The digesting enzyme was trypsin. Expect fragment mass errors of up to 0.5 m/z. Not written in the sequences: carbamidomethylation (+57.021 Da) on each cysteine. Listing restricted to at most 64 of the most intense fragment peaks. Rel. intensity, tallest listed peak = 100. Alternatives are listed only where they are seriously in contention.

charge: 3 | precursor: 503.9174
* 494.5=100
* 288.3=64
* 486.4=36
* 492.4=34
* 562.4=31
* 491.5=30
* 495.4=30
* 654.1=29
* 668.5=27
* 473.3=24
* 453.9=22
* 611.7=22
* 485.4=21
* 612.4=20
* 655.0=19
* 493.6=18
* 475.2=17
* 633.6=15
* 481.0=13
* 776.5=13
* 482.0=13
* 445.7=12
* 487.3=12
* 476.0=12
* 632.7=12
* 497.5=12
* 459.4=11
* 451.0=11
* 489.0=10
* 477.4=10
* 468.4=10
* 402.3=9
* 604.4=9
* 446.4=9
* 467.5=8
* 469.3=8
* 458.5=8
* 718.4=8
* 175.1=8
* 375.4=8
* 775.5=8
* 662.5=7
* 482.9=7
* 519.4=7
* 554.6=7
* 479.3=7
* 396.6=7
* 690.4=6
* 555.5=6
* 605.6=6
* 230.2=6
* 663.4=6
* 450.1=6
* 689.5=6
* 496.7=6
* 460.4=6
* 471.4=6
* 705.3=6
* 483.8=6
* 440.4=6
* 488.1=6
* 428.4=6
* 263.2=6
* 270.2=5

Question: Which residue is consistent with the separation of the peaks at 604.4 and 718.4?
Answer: Gap: 114.0 | Match: asparagine (N) | Residue mass: 114.0

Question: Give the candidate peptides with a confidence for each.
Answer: SSLVHMHNMALNR
Estimated confidence: 0.99
Also possible: nothing close

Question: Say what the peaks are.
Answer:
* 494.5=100 [?]
* 288.3=64 [b3]
* 486.4=36 [?]
* 492.4=34 [?]
* 562.4=31 [y9++]
* 491.5=30 [?]
* 495.4=30 [?]
* 654.1=29 [?]
* 668.5=27 [y11++ or b12++]
* 473.3=24 [y4]
* 453.9=22 [b8++]
* 611.7=22 [y10++ or b11++]
* 485.4=21 [?]
* 612.4=20 [?]
* 655.0=19 [?]
* 493.6=18 [?]
* 475.2=17 [y12+++]
* 633.6=15 [?]
* 481.0=13 [?]
* 776.5=13 [?]
* 482.0=13 [?]
* 445.7=12 [?]
* 487.3=12 [?]
* 476.0=12 [?]
* 632.7=12 [?]
* 497.5=12 [?]
* 459.4=11 [?]
* 451.0=11 [?]
* 489.0=10 [?]
* 477.4=10 [?]
* 468.4=10 [?]
* 402.3=9 [y3]
* 604.4=9 [y5]
* 446.4=9 [?]
* 467.5=8 [?]
* 469.3=8 [?]
* 458.5=8 [?]
* 718.4=8 [y6]
* 175.1=8 [?]
* 375.4=8 [?]
* 775.5=8 [?]
* 662.5=7 [?]
* 482.9=7 [?]
* 519.4=7 [b9++]
* 554.6=7 [?]
* 479.3=7 [?]
* 396.6=7 [?]
* 690.4=6 [?]
* 555.5=6 [?]
* 605.6=6 [?]
* 230.2=6 [?]
* 663.4=6 [?]
* 450.1=6 [?]
* 689.5=6 [?]
* 496.7=6 [?]
* 460.4=6 [?]
* 471.4=6 [?]
* 705.3=6 [?]
* 483.8=6 [?]
* 440.4=6 [?]
* 488.1=6 [?]
* 428.4=6 [y7++]
* 263.2=6 [?]
* 270.2=5 [b3-H2O]

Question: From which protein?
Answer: GPR158/179 extracellular domain-containing protein (CGI_10023194, K1QCR0), residues 85 to 97 (other genes whose proteins hold it: 1).